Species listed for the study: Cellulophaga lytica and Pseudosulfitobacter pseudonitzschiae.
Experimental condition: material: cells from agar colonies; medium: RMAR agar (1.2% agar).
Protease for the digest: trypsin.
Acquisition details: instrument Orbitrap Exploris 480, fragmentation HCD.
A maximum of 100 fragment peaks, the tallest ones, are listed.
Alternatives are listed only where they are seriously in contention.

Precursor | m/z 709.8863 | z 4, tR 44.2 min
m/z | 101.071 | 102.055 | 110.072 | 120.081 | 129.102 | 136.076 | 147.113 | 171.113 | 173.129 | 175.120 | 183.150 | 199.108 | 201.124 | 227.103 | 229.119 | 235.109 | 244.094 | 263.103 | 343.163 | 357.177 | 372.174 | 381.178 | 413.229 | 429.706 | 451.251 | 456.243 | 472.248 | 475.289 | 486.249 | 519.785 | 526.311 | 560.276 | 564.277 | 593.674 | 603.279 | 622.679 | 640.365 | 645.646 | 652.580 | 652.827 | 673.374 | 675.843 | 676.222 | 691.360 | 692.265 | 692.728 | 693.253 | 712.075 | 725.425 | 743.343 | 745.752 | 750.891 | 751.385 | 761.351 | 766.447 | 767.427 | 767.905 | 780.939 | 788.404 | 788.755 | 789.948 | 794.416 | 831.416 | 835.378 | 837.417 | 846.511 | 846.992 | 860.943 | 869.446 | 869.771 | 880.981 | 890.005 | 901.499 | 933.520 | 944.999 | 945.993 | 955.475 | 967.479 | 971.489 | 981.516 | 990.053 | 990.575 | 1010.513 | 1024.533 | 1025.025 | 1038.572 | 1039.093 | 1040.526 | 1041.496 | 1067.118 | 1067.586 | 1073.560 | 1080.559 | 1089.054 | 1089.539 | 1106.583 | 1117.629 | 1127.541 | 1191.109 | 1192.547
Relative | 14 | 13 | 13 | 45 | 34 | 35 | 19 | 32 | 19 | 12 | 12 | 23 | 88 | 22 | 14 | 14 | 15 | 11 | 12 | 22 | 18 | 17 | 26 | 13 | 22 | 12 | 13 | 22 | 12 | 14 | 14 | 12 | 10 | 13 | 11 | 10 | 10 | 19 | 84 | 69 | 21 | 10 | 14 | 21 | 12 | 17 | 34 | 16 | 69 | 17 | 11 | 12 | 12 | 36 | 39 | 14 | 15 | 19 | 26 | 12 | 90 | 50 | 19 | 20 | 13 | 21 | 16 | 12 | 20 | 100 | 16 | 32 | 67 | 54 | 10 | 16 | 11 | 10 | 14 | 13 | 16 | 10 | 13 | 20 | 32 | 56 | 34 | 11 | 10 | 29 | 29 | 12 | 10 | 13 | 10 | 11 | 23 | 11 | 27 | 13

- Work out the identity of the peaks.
  147.113 = y1 +K | 475.289 = y5 | 691.360 = y7 +TD | 901.499 = y9 +PL | 451.251 = y9^2 | 1038.572 = y10 +H | 519.785 = y10^2 | 640.365 = y12^2 +LK | 725.425 = y14^2 +GL | 789.948 = y15^2 +E | 890.005 = y17^2 +SI | 593.674 = y17^3 | 933.520 = y18^2 +S | 622.679 = y18^3 | 990.053 = y19^2 +L | 692.728 = y20^3 +P | 1067.118 = y21^2 +G | 1117.629 = y22^2 +T | 794.416 = y23^3 +M[Oxidation] | 171.113 = b2 +IG | 357.177 = b4 +AD | 456.243 = b5 +V | 603.279 = b6 +M[Oxidation] | 761.351 = b8 +TG | 971.489 = b10 +PL | 129.102 = y1-H2O | 201.124 = y2-NH3 | 780.939 = y15-H2O^2 | 743.343 = b8-H2O | 1040.526 = b11-H2O | 1127.541 = b12-H2O | 244.094 = int(GAD) | 343.163 = int(GADV) | 102.055 = imm(E) | 110.072 = imm(H)

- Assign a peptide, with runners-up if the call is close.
  1. IGADVM[Oxidation]TGPLSSIEGLLKHPLTDSGLAK | near certain
Likely also present: DLPEGFQSAEFLKEHGFLDFITHR [z=4] - 175.120 = y1 | 229.119 = b2 | 413.229 = y3 | 526.311 = y4 | 673.374 = y5 | 788.404 = y6